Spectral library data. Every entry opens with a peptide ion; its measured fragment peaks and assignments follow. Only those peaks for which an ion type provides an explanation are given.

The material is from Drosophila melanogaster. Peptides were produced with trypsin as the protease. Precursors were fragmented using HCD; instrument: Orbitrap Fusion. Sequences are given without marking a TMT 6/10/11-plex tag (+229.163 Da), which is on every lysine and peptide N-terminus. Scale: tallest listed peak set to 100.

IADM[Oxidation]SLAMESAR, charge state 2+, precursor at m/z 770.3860
{"mz": 738.3895, "i": 100.0} (precursor-CH4SO++),
{"mz": 230.1700, "i": 41.1} (tag ion),
{"mz": 947.4608, "i": 25.1} (y9-CH4SO),
{"mz": 529.3180, "i": 20.6} (b3),
{"mz": 1133.5248, "i": 18.5} (y11-CH4SO),
{"mz": 315.2590, "i": 17.4} (a1),
{"mz": 343.2539, "i": 13.0} (b1),
{"mz": 501.3231, "i": 12.8} (a3),
{"mz": 175.1189, "i": 12.4} (y1),
{"mz": 883.5087, "i": 11.0} (b7-CH4SO),
{"mz": 333.1877, "i": 10.0} (y3),
{"mz": 864.4243, "i": 7.6} (y8),
{"mz": 777.3919, "i": 7.0} (y7),
{"mz": 699.3872, "i": 6.7} (b5-CH4SO),
{"mz": 1062.4878, "i": 6.6} (y10-CH4SO),
{"mz": 414.2910, "i": 6.3} (b2),
{"mz": 812.4714, "i": 6.0} (b6-CH4SO),
{"mz": 763.3824, "i": 4.4} (b5),
{"mz": 1014.5486, "i": 4.2} (b8-CH4SO),
{"mz": 1143.5906, "i": 3.8} (b9-CH4SO),
{"mz": 158.0924, "i": 3.3} (y1-NH3),
{"mz": 316.1610, "i": 3.2} (y3-NH3),
{"mz": 664.3080, "i": 2.9} (y6),
{"mz": 229.1294, "i": 2.4} (y2-NH3),
{"mz": 947.5070, "i": 2.2} (b7),
{"mz": 612.3552, "i": 2.2} (b4-CH4SO),
{"mz": 246.1559, "i": 1.9} (y2),
{"mz": 593.2711, "i": 1.9} (y5),
{"mz": 462.2304, "i": 1.6} (y4),
{"mz": 1230.6243, "i": 1.6} (b10-CH4SO),
{"mz": 386.2962, "i": 1.6} (a2)
Confidence: almost certain

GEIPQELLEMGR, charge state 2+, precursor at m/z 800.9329
{"mz": 416.2342, "i": 100.0} (b2),
{"mz": 1072.5458, "i": 80.1} (y9),
{"mz": 529.3184, "i": 69.6} (b3),
{"mz": 883.4728, "i": 37.1} (b6),
{"mz": 230.1702, "i": 32.5} (tag ion),
{"mz": 501.3235, "i": 30.8} (a3),
{"mz": 363.1808, "i": 30.7} (y3),
{"mz": 388.2393, "i": 27.5} (a2),
{"mz": 175.1191, "i": 27.4} (y1),
{"mz": 355.1612, "i": 26.4} (PQE internal),
{"mz": 718.3921, "i": 21.4} (y6),
{"mz": 996.5571, "i": 18.6} (b7),
{"mz": 1185.6251, "i": 16.8} (y10),
{"mz": 468.2452, "i": 15.1} (EIPQ internal),
{"mz": 754.4302, "i": 13.8} (b5),
{"mz": 226.1187, "i": 11.1} (PQ internal),
{"mz": 287.1916, "i": 11.0} (b1),
{"mz": 1238.6836, "i": 8.5} (b9),
{"mz": 215.1139, "i": 7.9} (y2-NH3),
{"mz": 346.1543, "i": 7.8} (y3-NH3),
{"mz": 1109.6407, "i": 7.5} (b8),
{"mz": 710.3723, "i": 7.2} (PQELLE internal),
{"mz": 158.0925, "i": 7.1} (y1-NH3),
{"mz": 847.4346, "i": 7.0} (y7),
{"mz": 492.2238, "i": 6.5} (y4),
{"mz": 581.3294, "i": 6.4} (PQELL internal),
{"mz": 605.3085, "i": 6.2} (y5),
{"mz": 1055.5194, "i": 5.9} (y9-NH3),
{"mz": 855.4785, "i": 5.2} (a6),
{"mz": 232.1403, "i": 5.0} (y2),
{"mz": 243.1339, "i": 4.8} (EI internal),
{"mz": 792.4253, "i": 4.7} (precursor-NH3++)
Confidence: almost certain

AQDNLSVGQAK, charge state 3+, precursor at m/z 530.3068
{"mz": 658.3360, "i": 100.0} (b4),
{"mz": 632.3930, "i": 88.9} (y4),
{"mz": 447.3127, "i": 75.7} (y2),
{"mz": 376.2755, "i": 69.1} (y1),
{"mz": 840.4418, "i": 55.5} (b6-H2O),
{"mz": 544.2929, "i": 49.5} (b3),
{"mz": 858.4523, "i": 36.1} (b6),
{"mz": 230.1702, "i": 34.4} (tag ion),
{"mz": 429.2658, "i": 27.1} (b2),
{"mz": 771.4200, "i": 26.4} (b5),
{"mz": 575.3716, "i": 20.9} (y3),
{"mz": 731.4616, "i": 18.7} (y5),
{"mz": 301.2072, "i": 17.8} (b1),
{"mz": 615.3665, "i": 15.4} (y4-NH3),
{"mz": 743.4254, "i": 14.5} (a5),
{"mz": 818.4941, "i": 11.0} (y6),
{"mz": 558.3448, "i": 10.6} (y3-NH3),
{"mz": 159.1129, "i": 8.5} (SV-CO internal),
{"mz": 186.0874, "i": 8.4} (GQ internal),
{"mz": 830.4569, "i": 6.9} (a6),
{"mz": 630.3413, "i": 6.0} (a4),
{"mz": 527.2664, "i": 4.4} (b3-NH3),
{"mz": 187.1078, "i": 4.4} (SV internal),
{"mz": 1014.5423, "i": 4.2} (b8),
{"mz": 273.2123, "i": 3.9} (a1),
{"mz": 641.3080, "i": 3.2} (b4-NH3)
Confidence: almost certain

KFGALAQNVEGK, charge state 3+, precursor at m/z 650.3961
{"mz": 230.1700, "i": 100.0} (tag ion),
{"mz": 562.3393, "i": 92.3} (y3),
{"mz": 433.2967, "i": 84.1} (y2),
{"mz": 431.7806, "i": 65.4} (b4++),
{"mz": 488.3225, "i": 60.4} (b5++),
{"mz": 588.3723, "i": 49.1} (b7++ isotope),
{"mz": 587.8705, "i": 46.6} (b7++),
{"mz": 523.8412, "i": 43.5} (b6++),
{"mz": 376.2752, "i": 38.7} (y1),
{"mz": 775.4507, "i": 36.4} (y5),
{"mz": 661.4077, "i": 33.6} (y4),
{"mz": 644.8922, "i": 31.8} (b8++),
{"mz": 862.5544, "i": 23.4} (b4),
{"mz": 396.2622, "i": 21.8} (b3++),
{"mz": 975.6380, "i": 17.8} (b5),
{"mz": 587.4275, "i": 15.6} (b1),
{"mz": 1046.6765, "i": 15.5} (b6),
{"mz": 834.5604, "i": 14.7} (a4),
{"mz": 544.3290, "i": 13.8} (y3-H2O),
{"mz": 903.5096, "i": 11.4} (y6),
{"mz": 974.5476, "i": 11.3} (y7),
{"mz": 886.4815, "i": 10.9} (y6-NH3),
{"mz": 791.5187, "i": 9.9} (b3),
{"mz": 947.6428, "i": 8.6} (a5),
{"mz": 758.4233, "i": 7.7} (y5-NH3),
{"mz": 644.7230, "i": 7.3} (precursor-NH3+++),
{"mz": 294.2174, "i": 7.0} (b1++),
{"mz": 636.8800, "i": 6.4} (b8-NH3++ isotope),
{"mz": 636.3780, "i": 6.0} (b8-NH3++),
{"mz": 734.4961, "i": 5.9} (b2),
{"mz": 200.1030, "i": 5.6} (AQ internal)
Confidence: almost certain

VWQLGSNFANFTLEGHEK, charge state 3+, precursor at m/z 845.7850
{"mz": 376.2756, "i": 100.0} (y1),
{"mz": 643.3771, "i": 97.4} (b3),
{"mz": 230.1702, "i": 93.1} (tag ion),
{"mz": 699.3989, "i": 80.9} (y4),
{"mz": 505.3184, "i": 80.0} (y2),
{"mz": 120.0809, "i": 64.4} (Imm-F),
{"mz": 1014.5576, "i": 61.8} (b7),
{"mz": 828.4418, "i": 52.3} (y5),
{"mz": 756.4609, "i": 51.9} (b4),
{"mz": 329.2385, "i": 40.9} (b1),
{"mz": 642.3771, "i": 36.5} (y3),
{"mz": 941.5260, "i": 35.0} (y6),
{"mz": 813.4825, "i": 33.0} (b5),
{"mz": 515.3182, "i": 29.6} (b2),
{"mz": 900.5146, "i": 28.3} (b6),
{"mz": 1042.5735, "i": 27.4} (y7),
{"mz": 301.2436, "i": 20.8} (a1),
{"mz": 321.6921, "i": 19.7} (y3++),
{"mz": 1161.6261, "i": 18.2} (b8),
{"mz": 1232.6633, "i": 15.1} (b9),
{"mz": 350.2029, "i": 13.3} (y4++),
{"mz": 1347.7090, "i": 13.0} (b10 isotope),
{"mz": 810.4314, "i": 12.9} (y5-H2O),
{"mz": 234.1237, "i": 11.6} (NF-CO internal),
{"mz": 262.1185, "i": 11.2} (NF internal),
{"mz": 1346.7063, "i": 10.9} (b10),
{"mz": 615.3821, "i": 10.1} (a3),
{"mz": 1189.6425, "i": 10.1} (y8),
{"mz": 333.1556, "i": 9.2} (NFA internal),
{"mz": 882.5038, "i": 8.7} (b6-H2O),
{"mz": 1303.6852, "i": 8.6} (y9),
{"mz": 195.0877, "i": 8.2} (GH internal),
{"mz": 986.5630, "i": 7.5} (a7),
{"mz": 487.3076, "i": 7.4} (y2-H2O),
{"mz": 996.5471, "i": 7.4} (b7-H2O),
{"mz": 324.1300, "i": 7.3} (EGH internal),
{"mz": 728.4659, "i": 7.3} (a4),
{"mz": 1133.6317, "i": 7.2} (a8),
{"mz": 405.7187, "i": 6.9} (y5-H2O++),
{"mz": 872.5191, "i": 6.5} (a6),
{"mz": 471.2660, "i": 6.1} (y6++)
Confidence: almost certain

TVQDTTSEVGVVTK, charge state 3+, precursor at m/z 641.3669
{"mz": 477.3232, "i": 100.0} (y2),
{"mz": 576.3919, "i": 72.4} (y3),
{"mz": 376.2755, "i": 53.4} (y1),
{"mz": 732.4820, "i": 53.3} (y5),
{"mz": 673.3720, "i": 49.2} (b4),
{"mz": 230.1701, "i": 32.7} (tag ion),
{"mz": 1091.5419, "i": 32.0} (b8),
{"mz": 558.3449, "i": 24.5} (b3),
{"mz": 774.4197, "i": 23.0} (b5),
{"mz": 430.2860, "i": 21.4} (b2),
{"mz": 875.4676, "i": 20.8} (b6),
{"mz": 944.4890, "i": 18.5} (b7-H2O),
{"mz": 1248.6350, "i": 14.5} (b10 isotope),
{"mz": 675.4602, "i": 14.0} (y4),
{"mz": 199.0714, "i": 13.5} (DT-H2O internal),
{"mz": 962.4995, "i": 12.2} (b7),
{"mz": 1247.6320, "i": 11.2} (b10),
{"mz": 217.0818, "i": 9.9} (DT internal),
{"mz": 331.2177, "i": 8.8} (b1),
{"mz": 756.4092, "i": 8.4} (b5-H2O),
{"mz": 857.4572, "i": 8.2} (b6-H2O),
{"mz": 831.5507, "i": 7.8} (y6),
{"mz": 201.1234, "i": 7.5} (VT internal),
{"mz": 1074.5342, "i": 7.5} (b8-H2O isotope),
{"mz": 1073.5312, "i": 7.4} (b8-H2O),
{"mz": 1063.5471, "i": 7.3} (a8),
{"mz": 171.0765, "i": 6.7} (TS-H2O internal),
{"mz": 229.1182, "i": 5.3} (EV internal),
{"mz": 189.0870, "i": 5.1} (TS internal)
Confidence: almost certain